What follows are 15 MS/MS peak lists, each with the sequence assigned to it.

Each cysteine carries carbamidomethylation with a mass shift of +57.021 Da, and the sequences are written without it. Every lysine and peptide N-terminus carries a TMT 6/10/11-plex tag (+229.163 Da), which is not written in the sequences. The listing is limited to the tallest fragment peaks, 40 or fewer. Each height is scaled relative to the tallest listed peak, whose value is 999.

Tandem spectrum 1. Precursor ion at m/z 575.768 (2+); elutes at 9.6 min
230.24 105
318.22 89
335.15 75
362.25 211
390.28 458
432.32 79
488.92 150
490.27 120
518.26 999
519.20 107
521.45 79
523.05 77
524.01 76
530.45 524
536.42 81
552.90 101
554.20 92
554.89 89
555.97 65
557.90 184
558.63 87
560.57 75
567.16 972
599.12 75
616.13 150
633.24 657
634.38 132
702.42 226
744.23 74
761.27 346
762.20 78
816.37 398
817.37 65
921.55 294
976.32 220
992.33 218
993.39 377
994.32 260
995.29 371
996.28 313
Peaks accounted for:
335.15,y2
633.24,y5
761.27,y6
390.28,b1
518.26,b2
702.42,b4
816.37,b5
976.32,b6
744.23,y6-NH3
362.25,a1
490.27,a2
567.16,parent-H2O^2
634.38,y5 isotope
762.20,y6 isotope
817.37,b5 isotope
Sequences that fit:
- CQPSNCR [secure, 99%]
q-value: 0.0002
Precursor neutral mass: 1149.521 Da

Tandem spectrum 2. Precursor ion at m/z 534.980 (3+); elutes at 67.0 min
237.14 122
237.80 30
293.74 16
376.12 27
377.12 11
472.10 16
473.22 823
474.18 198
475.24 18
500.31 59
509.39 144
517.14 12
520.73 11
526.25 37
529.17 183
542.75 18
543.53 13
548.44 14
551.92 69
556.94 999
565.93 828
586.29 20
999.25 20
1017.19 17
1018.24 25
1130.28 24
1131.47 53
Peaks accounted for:
376.12,y1
473.22,y2
237.14,y2^2
586.29,y3
509.39,b7^2
565.93,b8^2
500.31,b7-H2O^2
556.94,b8-H2O^2
529.17,parent-H2O^3
474.18,y2 isotope
Sequences that fit:
- ITWADNSLPK [probable, 90%]
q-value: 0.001
Precursor neutral mass: 1601.918 Da

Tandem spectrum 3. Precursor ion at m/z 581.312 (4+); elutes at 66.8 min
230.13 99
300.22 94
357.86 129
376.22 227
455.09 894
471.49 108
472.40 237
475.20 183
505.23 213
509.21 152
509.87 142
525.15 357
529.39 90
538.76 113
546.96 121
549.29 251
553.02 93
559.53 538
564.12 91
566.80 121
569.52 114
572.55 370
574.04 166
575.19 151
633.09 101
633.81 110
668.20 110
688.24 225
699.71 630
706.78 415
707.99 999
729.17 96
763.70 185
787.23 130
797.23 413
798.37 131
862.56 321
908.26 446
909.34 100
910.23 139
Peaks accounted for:
300.22,y5^2
908.26,y8
455.09,y8^2
633.81,y9^2
706.78,y10^2
763.70,y11^2
668.20,b4
797.23,b5
910.23,b6
707.99,b8^2
862.56,b11^2
798.37,b5 isotope
909.34,y8 isotope
Sequences that fit:
- FGSFEIFKPPDEHTGR [probable, 90%]
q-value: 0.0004
Precursor neutral mass: 2321.219 Da

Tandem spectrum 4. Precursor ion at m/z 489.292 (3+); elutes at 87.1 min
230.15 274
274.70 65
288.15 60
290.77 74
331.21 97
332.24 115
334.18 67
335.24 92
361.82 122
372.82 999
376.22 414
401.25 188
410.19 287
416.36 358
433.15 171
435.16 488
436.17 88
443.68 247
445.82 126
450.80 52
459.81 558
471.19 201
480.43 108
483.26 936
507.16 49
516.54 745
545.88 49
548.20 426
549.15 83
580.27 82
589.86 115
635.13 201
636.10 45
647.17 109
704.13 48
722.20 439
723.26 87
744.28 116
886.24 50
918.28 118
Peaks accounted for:
288.15,y2
435.16,y3
548.20,y4
274.70,y4^2
647.17,y5
744.28,y6
372.82,y6^2
416.36,y7^2
480.43,y8^2
635.13,b3
722.20,b4
410.19,b5^2
918.28,b6
459.81,b6^2
516.54,b7^2
589.86,b8^2
704.13,b4-H2O
401.25,b5-H2O^2
450.80,b6-H2O^2
507.16,b7-H2O^2
483.26,parent-H2O^3
436.17,y3 isotope
549.15,y4 isotope
636.10,b3 isotope
723.26,b4 isotope
Sequences that fit:
- YIESPVLFLR [secure, 99%]
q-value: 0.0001
Precursor neutral mass: 1464.854 Da

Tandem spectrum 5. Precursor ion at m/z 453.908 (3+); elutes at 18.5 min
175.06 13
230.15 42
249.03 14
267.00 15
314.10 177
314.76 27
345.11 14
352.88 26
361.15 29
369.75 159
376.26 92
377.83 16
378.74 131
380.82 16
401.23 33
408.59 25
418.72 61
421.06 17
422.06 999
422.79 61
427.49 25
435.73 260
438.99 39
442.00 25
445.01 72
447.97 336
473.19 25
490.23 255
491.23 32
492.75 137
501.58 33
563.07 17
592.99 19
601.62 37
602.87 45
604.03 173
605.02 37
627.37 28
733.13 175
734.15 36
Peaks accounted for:
376.26,y1
490.23,y2
627.37,y3
314.10,y3^2
378.74,y4^2
361.15,b1
733.13,b4
435.73,b5^2
492.75,b6^2
473.19,y2-NH3
369.75,y4-H2O^2
447.97,parent-H2O^3
734.15,b4 isotope
Sequences that fit:
- MNEEHNK [secure, 98%]
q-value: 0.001
Precursor neutral mass: 1358.702 Da

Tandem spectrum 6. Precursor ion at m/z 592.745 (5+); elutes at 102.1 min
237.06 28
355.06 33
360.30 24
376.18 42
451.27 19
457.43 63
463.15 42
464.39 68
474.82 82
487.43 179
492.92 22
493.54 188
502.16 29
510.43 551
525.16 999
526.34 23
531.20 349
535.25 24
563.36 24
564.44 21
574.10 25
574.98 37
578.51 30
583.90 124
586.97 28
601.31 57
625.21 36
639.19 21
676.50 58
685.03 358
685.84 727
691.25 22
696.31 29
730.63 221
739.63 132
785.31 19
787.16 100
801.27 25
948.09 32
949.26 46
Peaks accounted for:
376.18,y1
360.30,y4^2
601.31,y9^2
685.84,y11^2
739.63,b12^2
730.63,b12-H2O^2
787.16,b13-H2O^2
Sequences that fit:
- HAAQELATLLLSLPAPASVQQQSK [probable, 90%]
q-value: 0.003
Precursor neutral mass: 2958.689 Da

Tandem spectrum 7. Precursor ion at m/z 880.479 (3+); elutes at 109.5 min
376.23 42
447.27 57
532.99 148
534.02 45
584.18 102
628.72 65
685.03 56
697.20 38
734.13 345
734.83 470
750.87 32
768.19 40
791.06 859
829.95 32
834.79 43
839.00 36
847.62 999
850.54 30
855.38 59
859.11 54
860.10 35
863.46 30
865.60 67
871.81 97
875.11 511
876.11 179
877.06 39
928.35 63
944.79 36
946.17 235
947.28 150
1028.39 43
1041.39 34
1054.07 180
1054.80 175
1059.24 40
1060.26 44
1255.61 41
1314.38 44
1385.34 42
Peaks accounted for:
532.99,y4
875.11,y7
946.17,y8
1059.24,y9
1385.34,y12
1028.39,b8
734.83,b12^2
791.06,b13^2
847.62,b14^2
1054.07,b18^2
928.35,y8-H2O
1041.39,y9-H2O
534.02,y4 isotope
876.11,y7 isotope
947.28,y8 isotope
Sequences that fit:
- ADTNLGNILLNVLIAPNMPCTR [probable, 90%]
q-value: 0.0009
Precursor neutral mass: 2638.415 Da

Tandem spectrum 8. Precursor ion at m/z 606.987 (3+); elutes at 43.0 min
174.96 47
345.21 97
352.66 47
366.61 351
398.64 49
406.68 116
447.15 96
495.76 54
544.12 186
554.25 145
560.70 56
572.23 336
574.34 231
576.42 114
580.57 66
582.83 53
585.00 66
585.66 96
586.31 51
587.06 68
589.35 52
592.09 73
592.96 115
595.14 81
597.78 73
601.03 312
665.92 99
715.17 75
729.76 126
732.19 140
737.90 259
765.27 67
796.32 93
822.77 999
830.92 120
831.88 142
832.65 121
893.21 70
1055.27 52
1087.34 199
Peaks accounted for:
174.96,y1
796.32,y7
398.64,y7^2
893.21,y8
447.15,y8^2
495.76,y9^2
1087.34,y10
544.12,y10^2
737.90,y13^2
345.21,b1
732.19,b4
366.61,b4^2
560.70,b8^2
665.92,b10^2
729.76,b11^2
765.27,b12^2
822.77,b13^2
715.17,b4-NH3
601.03,parent-H2O^3
Sequences that fit:
- DCARPPPPPLQADR [secure, 99%]
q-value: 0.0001
Precursor neutral mass: 1817.939 Da

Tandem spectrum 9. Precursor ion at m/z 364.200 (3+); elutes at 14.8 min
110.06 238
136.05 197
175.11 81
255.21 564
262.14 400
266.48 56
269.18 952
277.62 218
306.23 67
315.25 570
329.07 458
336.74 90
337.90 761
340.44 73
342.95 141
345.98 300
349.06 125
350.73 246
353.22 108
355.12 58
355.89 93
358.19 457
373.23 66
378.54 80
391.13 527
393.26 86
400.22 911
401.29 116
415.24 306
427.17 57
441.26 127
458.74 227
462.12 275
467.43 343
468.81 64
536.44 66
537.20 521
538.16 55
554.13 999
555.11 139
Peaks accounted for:
175.11,y1
262.14,y2
391.13,y3
554.13,y4
277.62,y4^2
345.98,y5^2
329.07,b1
400.22,b2
537.20,b3
269.18,b3^2
350.73,b4^2
415.24,b5^2
458.74,b6^2
358.19,parent-H2O^3
110.06,imm. H
136.05,imm. Y
401.29,b2 isotope
538.16,b3 isotope
555.11,y4 isotope
Sequences that fit:
- VAHYESR [secure, 99%]
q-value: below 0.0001
Precursor neutral mass: 1089.578 Da

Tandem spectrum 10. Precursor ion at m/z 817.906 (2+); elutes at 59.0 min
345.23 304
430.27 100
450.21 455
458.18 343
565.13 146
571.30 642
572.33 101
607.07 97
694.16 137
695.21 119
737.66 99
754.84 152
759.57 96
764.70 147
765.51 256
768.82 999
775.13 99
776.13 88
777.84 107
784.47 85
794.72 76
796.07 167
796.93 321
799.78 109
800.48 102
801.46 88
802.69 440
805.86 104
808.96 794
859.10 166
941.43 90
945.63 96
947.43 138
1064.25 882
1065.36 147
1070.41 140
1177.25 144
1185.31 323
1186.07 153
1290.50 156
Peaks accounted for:
450.21,y4
565.13,y5
694.16,y6
1064.25,y10
1177.25,y11
1290.50,y12
345.23,b1
458.18,b2
571.30,b3
941.43,b7
1070.41,b8
1185.31,b9
430.27,a2
808.96,parent-H2O^2
572.33,b3 isotope
1065.36,y10 isotope
Sequences that fit:
- DILPSGEEDSTSR [secure, 99%]
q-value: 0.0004
Precursor neutral mass: 1633.797 Da

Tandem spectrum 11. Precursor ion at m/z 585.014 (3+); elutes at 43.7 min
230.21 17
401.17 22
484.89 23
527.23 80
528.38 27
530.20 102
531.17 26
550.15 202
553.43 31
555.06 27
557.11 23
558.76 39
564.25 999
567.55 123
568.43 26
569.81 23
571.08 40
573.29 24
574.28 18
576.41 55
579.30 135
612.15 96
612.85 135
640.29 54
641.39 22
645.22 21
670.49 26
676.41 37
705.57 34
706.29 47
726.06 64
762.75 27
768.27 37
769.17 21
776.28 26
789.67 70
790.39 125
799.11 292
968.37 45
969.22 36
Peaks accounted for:
530.20,y4
645.22,y5
401.17,y6^2
557.11,y9^2
670.49,y11^2
527.23,b3
640.29,b4
768.27,b5
612.85,b9^2
676.41,b10^2
726.06,b11^2
790.39,b12^2
579.30,parent-H2O^3
528.38,b3 isotope
531.17,y4 isotope
641.39,b4 isotope
769.17,b5 isotope
Sequences that fit:
- LALIQPSRDQVQR [secure, 99%]
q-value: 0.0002
Precursor neutral mass: 1752.020 Da

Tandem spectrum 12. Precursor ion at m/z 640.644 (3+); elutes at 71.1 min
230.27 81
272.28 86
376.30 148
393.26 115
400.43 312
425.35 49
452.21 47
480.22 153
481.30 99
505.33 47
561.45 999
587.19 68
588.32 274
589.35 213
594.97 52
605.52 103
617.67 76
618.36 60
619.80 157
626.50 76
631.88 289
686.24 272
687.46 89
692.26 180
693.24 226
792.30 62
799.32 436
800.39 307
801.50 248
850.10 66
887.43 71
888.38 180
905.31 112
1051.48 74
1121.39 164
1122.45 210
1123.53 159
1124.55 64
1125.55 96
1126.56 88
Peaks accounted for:
272.28,y2
1121.39,y9
561.45,y9^2
617.67,y10^2
587.19,b4
686.24,b5
799.32,b6
400.43,b6^2
594.97,b9^2
Sequences that fit:
- GDNAVIPYETDEDPR [probable, 90%]
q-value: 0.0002
Precursor neutral mass: 1918.910 Da

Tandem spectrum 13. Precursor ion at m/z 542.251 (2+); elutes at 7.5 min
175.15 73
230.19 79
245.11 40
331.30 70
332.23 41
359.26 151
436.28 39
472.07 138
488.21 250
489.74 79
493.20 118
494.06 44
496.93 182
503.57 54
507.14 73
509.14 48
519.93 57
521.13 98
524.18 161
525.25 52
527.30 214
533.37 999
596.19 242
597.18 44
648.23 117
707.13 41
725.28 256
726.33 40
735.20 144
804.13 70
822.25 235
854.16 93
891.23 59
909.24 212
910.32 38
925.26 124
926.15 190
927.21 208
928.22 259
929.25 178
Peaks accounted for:
175.15,y1
436.28,y4
596.19,y5
725.28,y6
359.26,b1
488.21,b2
648.23,b3
735.20,b4
822.25,b5
909.24,b6
245.11,y2-NH3
891.23,b6-H2O
533.37,parent-H2O^2
597.18,y5 isotope
726.33,y6 isotope
910.32,b6 isotope
Sequences that fit:
- EECSSSR [secure, 99%]
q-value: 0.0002
Precursor neutral mass: 1082.487 Da

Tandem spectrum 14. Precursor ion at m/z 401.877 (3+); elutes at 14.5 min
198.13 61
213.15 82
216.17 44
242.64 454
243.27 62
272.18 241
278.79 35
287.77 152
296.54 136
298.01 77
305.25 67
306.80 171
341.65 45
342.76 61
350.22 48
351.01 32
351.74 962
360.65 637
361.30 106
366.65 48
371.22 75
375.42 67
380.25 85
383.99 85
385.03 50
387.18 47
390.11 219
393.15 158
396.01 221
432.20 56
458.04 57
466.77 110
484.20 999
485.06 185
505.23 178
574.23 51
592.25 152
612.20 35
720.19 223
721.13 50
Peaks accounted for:
272.18,y2
387.18,y3
484.20,y4
242.64,y4^2
612.20,y5
306.80,y5^2
350.22,y6^2
505.23,b3
592.25,b4
296.54,b4^2
720.19,b5
360.65,b5^2
466.77,b7^2
574.23,b4-H2O
287.77,b4-H2O^2
351.74,b5-H2O^2
396.01,parent-H2O^3
485.06,y4 isotope
721.13,b5 isotope
Sequences that fit:
- SSTSQPDPR [secure, 99%]
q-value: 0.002
Precursor neutral mass: 1202.609 Da

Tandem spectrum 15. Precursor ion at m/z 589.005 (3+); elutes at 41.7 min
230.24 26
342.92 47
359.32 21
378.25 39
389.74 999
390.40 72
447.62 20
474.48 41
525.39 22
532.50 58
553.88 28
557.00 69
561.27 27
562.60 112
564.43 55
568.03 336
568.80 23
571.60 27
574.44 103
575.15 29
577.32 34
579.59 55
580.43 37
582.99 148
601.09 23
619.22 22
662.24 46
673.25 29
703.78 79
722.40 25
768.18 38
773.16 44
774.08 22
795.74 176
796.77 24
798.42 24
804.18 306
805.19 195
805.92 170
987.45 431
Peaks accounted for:
389.74,y4^2
703.78,y10^2
359.32,b1
987.45,b7
795.74,b10^2
Sequences that fit:
- ENQTAVDVFKR [secure, 99%]
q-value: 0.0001
Precursor neutral mass: 1763.993 Da

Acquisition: Taxonomy: Mus musculus. The digesting enzyme was trypsin. For these spectra the fragmentation method was CID. The fragment scans are low resolution (about ±0.5 m/z).